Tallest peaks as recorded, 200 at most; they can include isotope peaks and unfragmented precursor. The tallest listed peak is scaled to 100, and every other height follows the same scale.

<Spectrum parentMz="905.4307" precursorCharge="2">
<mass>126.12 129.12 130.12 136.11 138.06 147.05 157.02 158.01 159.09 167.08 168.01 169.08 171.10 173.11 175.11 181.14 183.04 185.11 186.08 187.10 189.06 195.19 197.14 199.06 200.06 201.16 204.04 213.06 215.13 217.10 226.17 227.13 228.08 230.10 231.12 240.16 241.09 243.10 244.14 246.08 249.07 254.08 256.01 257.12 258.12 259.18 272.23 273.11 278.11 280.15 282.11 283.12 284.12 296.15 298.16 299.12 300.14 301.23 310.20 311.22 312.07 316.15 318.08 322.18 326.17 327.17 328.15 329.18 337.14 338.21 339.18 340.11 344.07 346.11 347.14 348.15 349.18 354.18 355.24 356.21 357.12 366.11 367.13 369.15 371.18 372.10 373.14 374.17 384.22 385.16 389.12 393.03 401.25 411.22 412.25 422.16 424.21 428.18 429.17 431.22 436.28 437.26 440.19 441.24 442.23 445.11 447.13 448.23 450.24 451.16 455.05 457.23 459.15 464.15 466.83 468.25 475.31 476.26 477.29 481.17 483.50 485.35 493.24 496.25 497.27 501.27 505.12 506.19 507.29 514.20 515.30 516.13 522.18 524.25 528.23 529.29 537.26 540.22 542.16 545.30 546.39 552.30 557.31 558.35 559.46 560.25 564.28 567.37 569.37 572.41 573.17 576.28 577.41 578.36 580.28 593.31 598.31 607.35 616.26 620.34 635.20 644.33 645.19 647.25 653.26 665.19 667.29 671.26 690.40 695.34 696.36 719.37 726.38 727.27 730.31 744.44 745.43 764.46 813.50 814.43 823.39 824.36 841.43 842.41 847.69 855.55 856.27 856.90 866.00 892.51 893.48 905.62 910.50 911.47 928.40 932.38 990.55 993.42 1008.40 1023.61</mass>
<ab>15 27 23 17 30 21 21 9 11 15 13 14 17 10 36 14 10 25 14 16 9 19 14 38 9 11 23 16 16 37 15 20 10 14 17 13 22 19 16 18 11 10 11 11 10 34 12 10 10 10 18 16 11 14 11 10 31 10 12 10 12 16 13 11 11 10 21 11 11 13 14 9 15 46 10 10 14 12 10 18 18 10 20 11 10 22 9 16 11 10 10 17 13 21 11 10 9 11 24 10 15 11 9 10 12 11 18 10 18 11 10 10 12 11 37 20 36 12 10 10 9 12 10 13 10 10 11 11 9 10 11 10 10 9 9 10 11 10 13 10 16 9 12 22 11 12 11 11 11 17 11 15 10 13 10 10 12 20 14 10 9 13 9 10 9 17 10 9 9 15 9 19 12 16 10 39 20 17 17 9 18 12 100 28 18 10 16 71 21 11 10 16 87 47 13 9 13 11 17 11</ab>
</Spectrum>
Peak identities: y_9-H3PO4 = 910.50, precursor-H3PO4++ = 856.90, y_8 = 911.47, y_7 = 744.44, y_4 = 475.31, b_3-H2O = 300.14, b_4-H2O = 429.17, y_1 = 147.05, y_7 M+1 = 745.43, b_4 = 447.13, y_2 = 246.08, y_9 = 1008.40, b_2 = 231.12, y_8-H3PO4 = 813.50, y_5 = 546.39, y_3 = 374.17, b_2-H2O = 213.06, b_5 = 576.28, b_3 = 318.08, y_4 M+1 = 476.26, y_10-H3PO4 = 1023.61, y_6 = 647.25, y_8-H3PO4 M+1 = 814.43, b_6-H2O = 671.26
Best match: ETSEELLPS[Phospho]PTATQVK
Probability correct: 85%
Also possible: ETSEELLPSPT[Phospho]ATQVK (confidence 10%)
Localization is not certain.
PTMs: phosphorylation on S9
Calculated monoisotopic mass: 1808.8445 Da
Precursor mass error: +1.3 ppm
Explained intensity: 19%
Bonds covered: 13 of 15
Source protein: NADH dehydrogenase [ubiquinone] 1 alpha subcomplex assembly factor 2 (Ndufaf2, Q59J78)
Location: 114-129
Organism: Mus musculus

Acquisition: The specimen is from Mus musculus. Source instrument: Orbitrap Fusion Lumos. MS2 resolution: low (0.5 m/z tolerance).